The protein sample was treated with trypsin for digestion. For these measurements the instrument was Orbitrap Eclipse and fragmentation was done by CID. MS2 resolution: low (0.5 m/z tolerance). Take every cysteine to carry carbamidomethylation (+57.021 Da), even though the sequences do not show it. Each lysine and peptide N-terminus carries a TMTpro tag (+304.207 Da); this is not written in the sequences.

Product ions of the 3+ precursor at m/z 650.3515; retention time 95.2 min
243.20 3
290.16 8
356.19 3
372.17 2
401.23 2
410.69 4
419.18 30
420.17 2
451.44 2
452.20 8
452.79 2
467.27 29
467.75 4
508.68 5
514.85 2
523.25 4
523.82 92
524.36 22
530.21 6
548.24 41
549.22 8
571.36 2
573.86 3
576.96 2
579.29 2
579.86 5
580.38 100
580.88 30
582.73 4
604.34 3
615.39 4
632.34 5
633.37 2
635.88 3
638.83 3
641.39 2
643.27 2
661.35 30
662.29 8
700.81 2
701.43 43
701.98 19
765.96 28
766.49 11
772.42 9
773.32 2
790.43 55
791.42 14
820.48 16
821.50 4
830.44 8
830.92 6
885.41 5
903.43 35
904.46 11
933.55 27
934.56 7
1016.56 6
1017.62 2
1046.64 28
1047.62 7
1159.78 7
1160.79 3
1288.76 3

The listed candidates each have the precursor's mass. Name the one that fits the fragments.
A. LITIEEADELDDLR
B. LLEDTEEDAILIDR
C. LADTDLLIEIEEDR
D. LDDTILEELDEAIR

C

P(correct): 99%
Peak identities: 580.38 b8^2 | 523.82 b7^2 | 790.43 y6 | 701.43 b10^2 | 548.24 y4 | 903.43 y7 | 419.18 y3 | 661.35 y5 | 467.27 b6^2 | 765.96 b11^2 | 1046.64 b7 | 933.55 b6 | 820.48 b5 | 791.42 y6+i | 904.46 y7+i | 772.42 y6-H2O | 290.16 y2 | 662.29 y5+i | 830.44 b12^2 | 549.22 y4+i | 452.20 y7^2 | 934.56 b6+i | 1159.78 b8 | 1047.62 b7+i | 1016.56 y8 | 530.21 y4-H2O | 1160.79 b8+i | 604.34 b3 | 1288.76 b9 | 635.88 b9-H2O^2 | 514.85 b7-H2O^2 | 401.23 y3-H2O | 420.17 y3+i | 571.36 b8-H2O^2 | 1017.62 y8+i